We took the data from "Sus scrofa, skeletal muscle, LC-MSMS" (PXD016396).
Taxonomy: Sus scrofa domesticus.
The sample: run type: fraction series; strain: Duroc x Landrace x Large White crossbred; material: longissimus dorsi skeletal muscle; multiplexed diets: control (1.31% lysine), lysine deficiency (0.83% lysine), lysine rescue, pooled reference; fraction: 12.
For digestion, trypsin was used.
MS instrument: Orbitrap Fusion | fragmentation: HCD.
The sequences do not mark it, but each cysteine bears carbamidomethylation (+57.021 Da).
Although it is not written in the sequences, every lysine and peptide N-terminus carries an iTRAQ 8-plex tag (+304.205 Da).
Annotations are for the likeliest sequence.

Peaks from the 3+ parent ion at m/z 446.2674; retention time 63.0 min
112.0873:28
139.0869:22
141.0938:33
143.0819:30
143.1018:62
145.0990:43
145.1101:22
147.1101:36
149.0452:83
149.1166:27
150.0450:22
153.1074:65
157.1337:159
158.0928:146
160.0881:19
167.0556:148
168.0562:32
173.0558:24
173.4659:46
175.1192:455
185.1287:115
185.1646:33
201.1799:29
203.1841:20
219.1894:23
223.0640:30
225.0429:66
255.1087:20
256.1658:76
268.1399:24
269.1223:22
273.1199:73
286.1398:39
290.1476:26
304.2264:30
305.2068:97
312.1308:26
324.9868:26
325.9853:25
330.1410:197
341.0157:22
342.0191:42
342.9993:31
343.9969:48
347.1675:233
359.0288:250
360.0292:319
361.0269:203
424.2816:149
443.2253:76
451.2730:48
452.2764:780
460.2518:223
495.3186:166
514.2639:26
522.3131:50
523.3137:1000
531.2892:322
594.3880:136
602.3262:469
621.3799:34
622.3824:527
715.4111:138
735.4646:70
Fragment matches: 112.0873 = immonium R-NH3, 143.0819 = AA internal, 157.1337 = IA-CO internal, 158.0928 = y1-NH3+, 173.0558 = GD internal, 175.1192 = y1+, 185.1287 = IA internal, 256.1658 = IAA internal, 273.1199 = y2-NH3+, 286.1398 = IGD internal, 290.1476 = y2+, 330.1410 = y3-NH3+, 347.1675 = y3+, 424.2816 = a1+, 443.2253 = y4-NH3+, 452.2764 = b1+, 460.2518 = y4+, 495.3186 = a2+, 514.2639 = y5-NH3+, 523.3137 = b2+, 531.2892 = y5+, 594.3880 = a3+, 602.3262 = y6+, 622.3824 = b3+, 715.4111 = y7+, 735.4646 = b4+
Best candidate: FAVIAAIGDR, 0.99
Backbone bonds with an ion: 9 of 9; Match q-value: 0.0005; Order not fixed by the main ion series: none